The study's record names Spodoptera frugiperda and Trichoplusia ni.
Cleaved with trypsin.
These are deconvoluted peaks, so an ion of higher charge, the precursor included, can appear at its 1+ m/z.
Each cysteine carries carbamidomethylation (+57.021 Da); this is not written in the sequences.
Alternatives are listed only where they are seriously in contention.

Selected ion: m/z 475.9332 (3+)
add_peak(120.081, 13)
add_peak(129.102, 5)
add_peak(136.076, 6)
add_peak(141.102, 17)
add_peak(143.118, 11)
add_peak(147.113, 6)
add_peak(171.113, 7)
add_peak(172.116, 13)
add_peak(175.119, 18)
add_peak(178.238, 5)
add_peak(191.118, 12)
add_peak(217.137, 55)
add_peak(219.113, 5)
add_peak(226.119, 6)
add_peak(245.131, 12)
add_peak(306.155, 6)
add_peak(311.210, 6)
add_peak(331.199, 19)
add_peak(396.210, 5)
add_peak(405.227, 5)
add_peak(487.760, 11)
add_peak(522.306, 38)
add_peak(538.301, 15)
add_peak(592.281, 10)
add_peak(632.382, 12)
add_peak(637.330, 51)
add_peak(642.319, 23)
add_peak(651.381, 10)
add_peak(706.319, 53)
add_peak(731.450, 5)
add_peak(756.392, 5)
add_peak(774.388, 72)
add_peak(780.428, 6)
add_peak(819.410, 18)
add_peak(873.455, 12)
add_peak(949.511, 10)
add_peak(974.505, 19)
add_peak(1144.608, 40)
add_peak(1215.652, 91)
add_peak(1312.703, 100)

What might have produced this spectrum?
LPAGLTVHN[Deamidated]AYIR 99%

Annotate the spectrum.
136.08 -> immonium Y, 143.12 -> internal-GL-CO, 171.11 -> internal-GL, 175.12 -> y1, 226.12 -> internal-PAG, 487.76 -> y8 2+, 522.31 -> y4, 637.33 -> y5, 774.39 -> y6, 873.46 -> y7, 974.51 -> y8, 1144.61 -> y10, 1215.65 -> y11, 1312.70 -> y12

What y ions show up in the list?
y1, y4, y5, y6, y7, y8, y10, y11 and y12.

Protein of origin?
Cyclin-dependent kinase 1 (LOC113503045, A0A7E5WIV3, Trichoplusia ni), residues 292 to 304.

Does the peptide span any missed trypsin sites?
There are none.